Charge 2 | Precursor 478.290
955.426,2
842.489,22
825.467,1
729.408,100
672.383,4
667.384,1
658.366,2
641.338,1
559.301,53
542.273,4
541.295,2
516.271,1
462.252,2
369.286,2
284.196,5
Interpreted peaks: {"y3": 462.252, "y4": 559.301, "y5": 672.383, "y6": 729.408, "y7": 842.489, "b3": 284.196, "y4-18": 541.295, "y4-17": 542.273, "y7-17": 825.467}
Proposed peptide: IIGIPTWR (confidence 99%)
PTMs: none
Monoisotopic mass: 954.5651 Da
Order taken from the database: T6-R8

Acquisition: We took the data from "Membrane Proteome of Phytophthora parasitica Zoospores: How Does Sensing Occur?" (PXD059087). Species sampled: Phytophthora nicotianae. Digest: trypsin. Instrument of acquisition: timsTOF Pro.